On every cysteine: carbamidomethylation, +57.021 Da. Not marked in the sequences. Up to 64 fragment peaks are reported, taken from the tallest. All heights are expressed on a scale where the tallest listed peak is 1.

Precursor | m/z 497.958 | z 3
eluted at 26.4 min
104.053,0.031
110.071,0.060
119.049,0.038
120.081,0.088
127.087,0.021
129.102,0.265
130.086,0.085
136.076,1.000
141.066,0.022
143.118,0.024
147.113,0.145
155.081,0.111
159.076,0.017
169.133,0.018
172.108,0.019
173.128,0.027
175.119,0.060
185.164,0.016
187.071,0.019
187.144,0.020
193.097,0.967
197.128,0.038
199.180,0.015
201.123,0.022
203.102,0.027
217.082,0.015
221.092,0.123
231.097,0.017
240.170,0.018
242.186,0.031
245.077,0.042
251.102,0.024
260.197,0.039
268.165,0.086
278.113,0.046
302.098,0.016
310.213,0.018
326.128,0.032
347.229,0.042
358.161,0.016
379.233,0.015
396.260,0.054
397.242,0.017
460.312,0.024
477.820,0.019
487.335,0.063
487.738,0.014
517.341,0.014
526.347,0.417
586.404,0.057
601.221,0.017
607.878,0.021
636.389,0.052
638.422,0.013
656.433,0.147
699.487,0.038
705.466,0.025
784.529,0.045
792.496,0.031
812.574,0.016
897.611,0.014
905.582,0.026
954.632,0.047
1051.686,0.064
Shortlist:
1. GYGYPGLKPVLSLK	0.99
Matched intensity: 81%
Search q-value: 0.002
Source protein: Alanine racemase (alr, B5Y9T8)
Protein positions: 213-226
Precursor neutral mass: 1490.852 Da
Peptide ends: one end was not made by the enzyme
Order not fixed by the main ion series: G1-Y2, P9-V10
Peak identities: internal PG-CO (127.087); y1-H2O (129.102); y1-NH3 (130.086); Imm-Y (136.076); y1 (147.113); internal PG (155.081); internal PV-CO (169.133); internal LS-CO (173.128); a2 (193.097); internal PV (197.128); internal LS (201.123); b2 (221.092); y2-H2O (242.186); y2 (260.197); internal PGL (268.165); b3 (278.113); internal PVL (310.213); y3 (347.229); internal PGLK (396.260); internal PVLS (397.242); y4 (460.312); y9²⁺ (477.820); y10-H2O²⁺ (517.341); y10²⁺ (526.347); y11²⁺ (607.878); y12²⁺ (636.389); y6-H2O (638.422); y6 (656.433); y7 (784.529); y8 (897.611); y9 (954.632); y10 (1051.686)

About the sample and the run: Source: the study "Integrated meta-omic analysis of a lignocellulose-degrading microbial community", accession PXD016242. The protease here was trypsin. Measured on Q Exactive (HCD).